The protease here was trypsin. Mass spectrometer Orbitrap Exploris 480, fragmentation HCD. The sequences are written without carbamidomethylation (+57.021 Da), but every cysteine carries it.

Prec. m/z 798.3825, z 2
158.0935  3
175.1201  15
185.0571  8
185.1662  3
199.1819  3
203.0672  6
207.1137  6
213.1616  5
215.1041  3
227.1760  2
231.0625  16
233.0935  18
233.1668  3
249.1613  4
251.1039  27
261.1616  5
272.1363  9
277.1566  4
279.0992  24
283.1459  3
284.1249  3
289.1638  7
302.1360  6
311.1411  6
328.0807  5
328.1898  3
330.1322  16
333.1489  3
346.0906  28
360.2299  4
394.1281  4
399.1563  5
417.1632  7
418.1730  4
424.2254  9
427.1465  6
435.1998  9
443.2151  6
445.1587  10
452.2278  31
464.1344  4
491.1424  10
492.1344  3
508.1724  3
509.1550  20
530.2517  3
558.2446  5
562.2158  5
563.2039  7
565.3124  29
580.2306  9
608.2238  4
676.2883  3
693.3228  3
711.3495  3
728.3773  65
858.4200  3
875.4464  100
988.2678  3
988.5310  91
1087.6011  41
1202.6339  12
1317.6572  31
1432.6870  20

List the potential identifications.
YDN(deam)DVLFYIYNR (probable, 90%)

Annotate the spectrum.
y6	875.4464
y7	988.5310
y5	728.3773
y8	1087.6011
y3	452.2278
y10	1317.6572
y4	565.3124
internal DN(deam)D	346.0906
a2	251.1039
b2	279.0992
b4	509.1550
y11	1432.6870
internal N(deam)DV	330.1322
internal DN(deam)	231.0625
y1	175.1201
y9	1202.6339
b4-H2O	491.1424
internal DN(deam)DV	445.1587
y3-NH3	435.1998
y2-NH3	272.1363
a5	580.2306
internal LFY	424.2254
y2	289.1638
internal FY	311.1411
internal DN(deam)-CO	203.0672
internal N(deam)DVL	443.2151
internal LF	261.1616
internal VL	213.1616
b3	394.1281
b5	608.2238
internal YI	277.1566
internal YI-CO	249.1613
internal VLF	360.2299
internal VL-CO	185.1662
internal FY-CO	283.1459
y1-NH3	158.0935
y6-NH3	858.4200
internal DVL	328.1898
internal LF-CO	233.1668
y5-NH3	711.3495
internal DV	215.1041

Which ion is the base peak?
The signal at m/z 875.4464 is annotated y6: the last 6 residues (FYIYNR), charge 1+.